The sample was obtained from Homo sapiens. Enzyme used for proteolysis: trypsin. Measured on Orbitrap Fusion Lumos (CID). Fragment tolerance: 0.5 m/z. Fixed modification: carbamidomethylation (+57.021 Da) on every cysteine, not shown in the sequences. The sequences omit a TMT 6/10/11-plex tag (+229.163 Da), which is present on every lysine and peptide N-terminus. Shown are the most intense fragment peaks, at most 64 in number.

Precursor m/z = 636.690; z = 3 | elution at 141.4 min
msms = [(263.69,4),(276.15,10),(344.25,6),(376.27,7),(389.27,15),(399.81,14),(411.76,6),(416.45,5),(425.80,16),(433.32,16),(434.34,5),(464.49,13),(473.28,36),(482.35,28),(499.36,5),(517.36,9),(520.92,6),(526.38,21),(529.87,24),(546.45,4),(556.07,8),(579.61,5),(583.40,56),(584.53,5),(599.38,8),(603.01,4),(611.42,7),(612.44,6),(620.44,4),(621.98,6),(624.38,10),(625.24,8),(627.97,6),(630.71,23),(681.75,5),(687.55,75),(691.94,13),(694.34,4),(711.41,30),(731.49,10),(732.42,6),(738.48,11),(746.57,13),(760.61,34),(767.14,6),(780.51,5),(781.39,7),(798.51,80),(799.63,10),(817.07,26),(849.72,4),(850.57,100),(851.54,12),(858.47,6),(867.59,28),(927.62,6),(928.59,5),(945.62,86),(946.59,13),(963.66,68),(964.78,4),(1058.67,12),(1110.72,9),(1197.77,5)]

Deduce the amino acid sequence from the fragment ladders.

From precursor m/z 636.690 and charge 3+, the neutral mass comes to 1907.048 Da.

The y-ion series, read from the C-terminus, with a start of 19.018 (water plus a proton):
y2 276.15: +257.13 = a gap that could be A + W, or C(+57.02) + P, or E + Q, or R + T
y3 389.27: +113.12 = L/I
y4 526.38: +137.11 = H
y5 583.40: +57.02 = G
y6 711.41: +128.01 = Q
y7 798.51: +87.10 = S
y8 945.62: +147.11 = F
y9 1058.67: +113.05 = L/I
Gap from the last y ion to MH+: 849.39 = a gap, not read here

b ions: N-terminus first, starting mass one proton (1.007):
b(n) 416.45: +415.44 = a gap that could be W, or A + D, or E + G, or S + V, after taking off the terminal +229.16
b(n) 517.36: +100.91 = T
b(n) 687.55: +170.19 = a gap that could be A + V, or G + L/I
b(n) 850.57: +163.02 = Y
b(n) 963.66: +113.09 = L/I
b(n) 1110.72: +147.06 = F
b(n) 1197.77: +87.05 = S

Together the steps give [415.44]T[170.19]YLFSQGHL[257.13], with each open stretch written as its mass. L = Leu or Ile.

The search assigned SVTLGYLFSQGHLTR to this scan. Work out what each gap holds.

415.44: [TMT6plex]-SV, 415.263 by calculation
170.19: LG, 170.106 by calculation
257.13: TR, 257.149 by calculation
Total: 1907.047 Da calculated, 1907.048 Da from the precursor.

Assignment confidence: confident
Fragment ions:
y2	276.15
y3	389.27
y7(2+)	399.81
b2	416.45
b6(2+)	425.80
y8-18(2+)	464.49
y8(2+)	473.28
b7(2+)	482.35
b3-18	499.36
b3	517.36
y9-18(2+)	520.92
y4	526.38
y9(2+)	529.87
b8(2+)	556.07
y5	583.40
y5 iso1	584.53
b9(2+)	599.38
y10(2+)	611.42
b5	687.55
b11(2+)	691.94
y6	711.41
b12(2+)	760.61
y7-18	780.51
y7	798.51
y7 iso1	799.63
b13(2+)	817.07
b6	850.57
b6 iso1	851.54
b14(2+)	867.59
y8	945.62
y8 iso1	946.59
b7	963.66
b7 iso1	964.78
y9	1058.67
b8	1110.72
b9	1197.77